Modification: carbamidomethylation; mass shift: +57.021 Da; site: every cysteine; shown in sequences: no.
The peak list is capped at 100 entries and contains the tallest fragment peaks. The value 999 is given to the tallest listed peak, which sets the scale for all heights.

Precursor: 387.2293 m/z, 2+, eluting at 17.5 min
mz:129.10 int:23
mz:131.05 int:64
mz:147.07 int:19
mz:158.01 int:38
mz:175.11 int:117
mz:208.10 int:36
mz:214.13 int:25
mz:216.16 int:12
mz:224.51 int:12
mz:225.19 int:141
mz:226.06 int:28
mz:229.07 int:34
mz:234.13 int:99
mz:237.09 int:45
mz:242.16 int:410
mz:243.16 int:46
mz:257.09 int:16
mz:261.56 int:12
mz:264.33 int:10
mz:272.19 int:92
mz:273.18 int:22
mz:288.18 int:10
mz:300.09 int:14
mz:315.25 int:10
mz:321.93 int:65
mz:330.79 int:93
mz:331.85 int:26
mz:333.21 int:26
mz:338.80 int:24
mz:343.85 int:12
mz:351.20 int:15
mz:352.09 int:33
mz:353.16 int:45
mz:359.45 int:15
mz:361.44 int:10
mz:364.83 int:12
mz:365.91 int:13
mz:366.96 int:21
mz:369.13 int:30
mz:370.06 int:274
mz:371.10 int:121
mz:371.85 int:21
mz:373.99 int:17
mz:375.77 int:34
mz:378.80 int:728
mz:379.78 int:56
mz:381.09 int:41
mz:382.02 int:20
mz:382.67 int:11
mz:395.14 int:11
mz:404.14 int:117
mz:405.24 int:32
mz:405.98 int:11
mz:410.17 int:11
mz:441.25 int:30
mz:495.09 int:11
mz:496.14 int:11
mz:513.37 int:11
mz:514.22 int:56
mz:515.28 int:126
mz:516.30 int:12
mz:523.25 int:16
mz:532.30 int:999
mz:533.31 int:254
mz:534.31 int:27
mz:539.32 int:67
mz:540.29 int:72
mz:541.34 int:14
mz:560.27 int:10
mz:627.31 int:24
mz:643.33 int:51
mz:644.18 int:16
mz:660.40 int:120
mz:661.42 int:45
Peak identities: {"y1-H2O": 129.10, "a2": 214.13, "b2-NH3": 225.19, "y2": 234.13, "b2": 242.16, "y6++": 330.79, "y3": 333.21, "b3-H2O": 352.09, "b3-NH3": 353.16, "b3": 370.06, "y4": 404.14, "y4 13C": 405.24, "b4": 441.25, "y5-H2O": 514.22, "y5-NH3": 515.28, "y5-NH3 13C": 516.30, "y5": 532.30, "y5 13C": 533.31, "b5": 540.29, "b5 13C": 541.34, "b6": 627.31, "y6-NH3": 643.33, "y6-NH3 13C": 644.18, "y6": 660.40, "y6 13C": 661.42}
Top hit: LQQAVSK
Match confidence: 0.99
Other possibilities: n/a
Modifications: none | Monoisotopic mass: 772.4443 Da | Error: -0.3 ppm | Backbone bonds with an ion: 6 of 6 | Protein: Succinate-semialdehyde dehydrogenase [NADP(+)] GabD (gabD, P25526) | Location: 309-315 | Precursor neutral mass: 772.444 Da | Order taken from the database: none

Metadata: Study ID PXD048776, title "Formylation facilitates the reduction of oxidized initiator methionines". Sample origin: Escherichia coli. The study asks how formylation or acetylation of initiator methionines affects their oxidation and their enzymatic reduction by methionine sulfoxide reductases. These two runs appear to be in vitro assays of a formylated MobB N-terminal substrate reduced by MsrA or by MsrB. Recorded for this sample: method: C18 nanoLC, Orbitrap Fusion Lumos, positive mode, DDA CID. Protease used: trypsin. Fragment ions were generated by CID. MS2 resolution: low (0.5 m/z tolerance).